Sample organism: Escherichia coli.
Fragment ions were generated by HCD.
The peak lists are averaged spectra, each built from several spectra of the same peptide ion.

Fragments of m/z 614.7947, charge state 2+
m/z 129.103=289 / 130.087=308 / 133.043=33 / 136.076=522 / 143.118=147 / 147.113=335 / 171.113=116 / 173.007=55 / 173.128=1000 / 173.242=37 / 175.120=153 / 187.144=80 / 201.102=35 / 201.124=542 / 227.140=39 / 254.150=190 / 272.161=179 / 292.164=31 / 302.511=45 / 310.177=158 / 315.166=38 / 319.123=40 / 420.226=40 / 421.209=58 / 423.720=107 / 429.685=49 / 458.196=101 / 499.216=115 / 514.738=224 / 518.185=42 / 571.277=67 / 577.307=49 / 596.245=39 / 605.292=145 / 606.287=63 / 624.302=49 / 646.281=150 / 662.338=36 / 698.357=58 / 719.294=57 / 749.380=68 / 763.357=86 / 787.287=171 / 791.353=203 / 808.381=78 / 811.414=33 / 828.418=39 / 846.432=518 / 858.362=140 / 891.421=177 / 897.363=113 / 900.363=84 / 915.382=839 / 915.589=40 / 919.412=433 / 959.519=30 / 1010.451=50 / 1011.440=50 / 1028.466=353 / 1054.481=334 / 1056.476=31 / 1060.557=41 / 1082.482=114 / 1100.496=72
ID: SLIGPDGEQYK plus a sodium ion in place of a proton (+21.982 Da), site not determined (prob. 99%)
From protein: Aerobic respiration control protein ArcA (arcA, P0A9Q1)
Location: 150-160
Labelled peaks: 129.103 y1-H2O, 130.087 y1-NH3, 136.076 immonium Y, 143.118 internal IG-CO, 147.113 y1, 171.113 internal IG, 173.128 a2, 201.124 b2, 292.164 y2-H2O, 310.177 y2, 420.226 y3-H2O, 421.209 y3-NH3, 429.685 y7++, 458.196 y8++, 514.738 y9++, 571.277 y10++, 606.287 p-NH3++, 646.281 y5, 763.357 a8, 791.353 b8, 858.362 y7, 891.421 a9, 897.363 y8-H2O, 915.382 y8, 919.412 b9, 1010.451 y9-H2O, 1011.440 y9-NH3, 1028.466 y9, 1054.481 a10, 1082.482 b10